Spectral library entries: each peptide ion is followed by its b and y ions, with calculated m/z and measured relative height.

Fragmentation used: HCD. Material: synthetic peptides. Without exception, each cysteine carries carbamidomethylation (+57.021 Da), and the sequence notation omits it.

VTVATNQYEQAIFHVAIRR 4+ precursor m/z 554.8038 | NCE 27
* [175.119]=81 y1
* [201.123]=436 b2
* [371.229]=59 b4
* [376.238]=30 y6 2+
* [449.772]=113 y7 2+
* [472.277]=27 b5
* [501.612]=38 y12 3+
* [506.314]=157 y8 2+
* [541.833]=387 y9 2+
* [544.299]=26 y13 3+
* [582.313]=106 y14 3+
* [586.320]=55 b6
* [605.862]=807 y10 2+
* [615.995]=161 y15 3+
* [639.674]=102 y16 3+
* [670.383]=1000 y11 2+
* [672.697]=99 y17 3+
* [706.380]=62 y18 3+
* [714.378]=163 b7
* [751.915]=960 y12 2+
* [815.944]=255 y13 2+
* [872.966]=278 y14 2+
* [877.441]=27 b8
* [923.490]=335 y15 2+
* [959.008]=254 y16 2+

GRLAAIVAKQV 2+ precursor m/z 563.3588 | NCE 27
* [118.086]=252 y1
* [246.145]=387 y2
* [374.240]=144 y3
* [445.277]=89 y4
* [504.819]=541 b10 2+
* [582.372]=215 b6
* [681.441]=407 b7
* [752.478]=532 b8
* [880.573]=1000 b9

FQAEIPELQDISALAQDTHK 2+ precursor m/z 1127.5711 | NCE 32
* [276.134]=649 b2
* [284.172]=68 y2
* [347.171]=344 b3
* [385.219]=65 y3
* [476.214]=566 b4
* [500.246]=58 y4
* [589.298]=92 b5
* [628.305]=97 y5
* [699.342]=236 y6
* [812.426]=118 y7
* [815.393]=51 b7
* [833.426]=194 y15 2+
* [883.463]=106 y8
* [889.968]=36 y16 2+
* [970.495]=253 y9
* [1056.536]=22 b9
* [1083.579]=147 y10
* [1198.606]=135 y11
* [1326.665]=90 y12
* [1439.749]=113 y13
* [1568.792]=33 y14
* [1665.844]=1000 y15
* [1778.928]=60 y16

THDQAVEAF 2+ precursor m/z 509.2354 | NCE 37
* [166.086]=1000 y1
* [237.123]=239 y2
* [239.114]=263 b2
* [241.603]=5 b4 2+
* [277.122]=26 b5 2+
* [326.656]=7 b6 2+
* [354.141]=171 b3
* [366.166]=7 y3
* [482.199]=278 b4
* [553.237]=713 b5
* [652.305]=306 b6
* [781.348]=210 b7
* [852.385]=26 b8

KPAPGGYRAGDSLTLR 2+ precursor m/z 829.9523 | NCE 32
* [175.119]=546 y1
* [226.155]=78 b2
* [288.203]=55 y2
* [297.192]=152 b3
* [589.367]=1000 y5
* [635.831]=37 b13 2+
* [681.860]=281 y13 2+
* [686.354]=47 b14 2+
* [717.378]=165 y14 2+
* [742.896]=64 b15 2+
* [761.415]=43 y7
* [765.905]=335 y15 2+
* [827.452]=57 b8
* [832.452]=94 y8
* [955.511]=36 b10
* [1070.538]=793 b11
* [1484.786]=143 b15

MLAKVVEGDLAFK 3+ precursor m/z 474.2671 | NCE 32
* [147.113]=282 y1
* [183.113]=45 y3 2+
* [239.655]=14 y4 2+
* [245.132]=222 b2
* [272.170]=17 b5 2+
* [294.181]=498 y2
* [316.169]=59 b3
* [365.218]=402 y3
* [439.735]=13 y8 2+
* [444.264]=50 b4
* [472.250]=8 b9 2+
* [478.302]=411 y4
* [543.332]=148 b5
* [553.316]=412 y10 2+
* [588.835]=342 y11 2+
* [593.329]=99 y5
* [642.401]=58 b6
* [645.377]=240 y12 2+
* [650.351]=665 y6
* [771.443]=8 b7
* [779.393]=658 y7
* [878.462]=1000 y8
* [943.492]=72 b9
* [977.530]=768 y9
* [1105.625]=63 y10
* [1176.662]=13 y11